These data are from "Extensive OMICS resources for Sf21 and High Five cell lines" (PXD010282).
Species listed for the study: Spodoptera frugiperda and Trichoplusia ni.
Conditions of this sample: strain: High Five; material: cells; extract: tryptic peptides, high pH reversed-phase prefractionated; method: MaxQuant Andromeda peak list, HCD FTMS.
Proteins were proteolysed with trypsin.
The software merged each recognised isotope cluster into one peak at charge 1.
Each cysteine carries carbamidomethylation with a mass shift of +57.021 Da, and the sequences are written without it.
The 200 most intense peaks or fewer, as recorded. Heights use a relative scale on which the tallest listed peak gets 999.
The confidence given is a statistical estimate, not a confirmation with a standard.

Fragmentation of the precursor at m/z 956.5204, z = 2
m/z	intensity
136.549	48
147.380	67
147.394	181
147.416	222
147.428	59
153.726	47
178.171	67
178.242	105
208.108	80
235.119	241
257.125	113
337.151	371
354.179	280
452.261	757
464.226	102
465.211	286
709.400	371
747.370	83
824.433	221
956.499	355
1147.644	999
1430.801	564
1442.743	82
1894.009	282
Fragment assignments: [(452.261, "y4"), (709.400, "y7"), (824.433, "y8"), (1147.644, "y11"), (1430.801, "y14"), (354.179, "b3"), (208.108, "b2-H2O"), (337.151, "b3-NH3"), (464.226, "b4-H2O"), (465.211, "b4-NH3"), (747.370, "b7-H2O"), (1442.743, "b14-H2O"), (235.119, "int(PH)"), (257.125, "int(QQ)")]
Possible sequences:
1) QPQQPSVPLLN(+0.98)GTVPHAK | 90%
Modifications: deamidation on N11; Molecular formula: C85H138N24O26; Calculated monoisotopic mass: 1911.0214 Da; Backbone bonds with an ion: 6 of 17; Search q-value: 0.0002; Protein's organism: Trichoplusia ni; Measured neutral mass: 1911.026 Da